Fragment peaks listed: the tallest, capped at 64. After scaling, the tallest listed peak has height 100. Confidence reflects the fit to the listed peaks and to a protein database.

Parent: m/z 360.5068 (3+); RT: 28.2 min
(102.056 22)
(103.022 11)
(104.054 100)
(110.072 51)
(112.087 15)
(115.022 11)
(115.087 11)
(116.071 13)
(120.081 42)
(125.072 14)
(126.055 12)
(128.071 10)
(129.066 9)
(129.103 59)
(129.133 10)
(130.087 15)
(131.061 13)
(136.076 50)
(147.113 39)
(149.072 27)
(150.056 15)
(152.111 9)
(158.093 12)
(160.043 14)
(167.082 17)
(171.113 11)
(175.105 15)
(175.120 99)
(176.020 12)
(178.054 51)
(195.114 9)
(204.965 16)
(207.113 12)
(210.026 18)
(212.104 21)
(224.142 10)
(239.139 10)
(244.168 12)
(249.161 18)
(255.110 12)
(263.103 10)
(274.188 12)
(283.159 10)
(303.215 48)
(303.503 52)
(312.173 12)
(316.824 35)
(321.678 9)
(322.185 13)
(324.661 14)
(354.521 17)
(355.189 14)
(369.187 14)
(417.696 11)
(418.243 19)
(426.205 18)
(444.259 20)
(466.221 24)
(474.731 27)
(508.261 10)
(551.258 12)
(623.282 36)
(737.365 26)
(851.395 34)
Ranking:
1) MPNGDFDKR (prob. 0.90)
Mods: none | Formula: C45H70N14O15S | Calculated monoisotopic mass: 1078.4866 Da | Intensity explained: 38% | Backbone bonds with an ion: 7 of 8 | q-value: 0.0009 | Protein match: Polysaccharide deacetylase family sporulation protein PdaB (pdaB, A0ABT6T9D6) | Stretches of unproven order: G4-D5
Marked peaks:
104.054  imm(M)
175.120  y1
303.215  y2
120.081  imm(F)
316.824  y8^3+
851.395  y7
474.731  y8^2+
737.365  y6
466.221  y8-NH3^2+
418.243  y3
426.205  y7^2+
112.087  imm(R-NH3)
369.187  y6^2+
158.093  y1-NH3
417.696  y7-NH3^2+
283.159  y4^2+
152.111  y2^2+

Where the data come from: The sample material stems from Cohnella sp. Conditions of this sample: strain: 56 VKM B-36720; genome: JAZDQE000000000; material: culture supernatant (secretome); extract: in-gel tryptic digest. The protease used was trypsin. Instrument: Q Exactive HF; fragmentation: HCD.